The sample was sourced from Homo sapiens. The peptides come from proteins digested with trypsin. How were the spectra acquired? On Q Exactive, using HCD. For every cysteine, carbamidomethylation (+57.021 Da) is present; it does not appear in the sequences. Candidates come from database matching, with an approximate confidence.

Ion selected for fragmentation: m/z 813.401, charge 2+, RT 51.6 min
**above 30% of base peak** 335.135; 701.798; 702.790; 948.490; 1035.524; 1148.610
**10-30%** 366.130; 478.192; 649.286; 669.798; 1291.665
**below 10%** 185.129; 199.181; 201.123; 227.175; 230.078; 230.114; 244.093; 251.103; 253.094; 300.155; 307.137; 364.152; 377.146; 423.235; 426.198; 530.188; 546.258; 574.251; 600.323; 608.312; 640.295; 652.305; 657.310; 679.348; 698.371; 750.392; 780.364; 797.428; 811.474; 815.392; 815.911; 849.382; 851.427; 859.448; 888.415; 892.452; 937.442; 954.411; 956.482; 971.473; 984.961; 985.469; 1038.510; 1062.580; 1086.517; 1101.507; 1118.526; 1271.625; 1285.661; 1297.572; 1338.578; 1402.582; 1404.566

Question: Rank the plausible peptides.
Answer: NGYE[Methyl]LSPTAAANFTR
Confidence in the match: high, 90%

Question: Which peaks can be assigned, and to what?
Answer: y3 +FTR 423.235, y5 +AN 608.312, y6 +A 679.348, y7 +A 750.392, y8 +T 851.427, y9 +P 948.490, y10 +S 1035.524, y11 +L 1148.610, y12 +E[Methyl] 1291.665, b3 +NGY 335.135, b4 +E[Methyl] 478.192, b5-NH3 574.251, a3 307.137, internal LS 201.123, internal GYE[Methyl] 364.152

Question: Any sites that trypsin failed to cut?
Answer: Zero missed sites.

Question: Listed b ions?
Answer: b3 and b4.

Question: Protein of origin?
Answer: Proteasome subunit beta type-2 (PSMB2, P49721), residues 71 to 85.

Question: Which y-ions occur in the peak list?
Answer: y3, y5, y6, y7, y8, y9, y10, y11 and y12.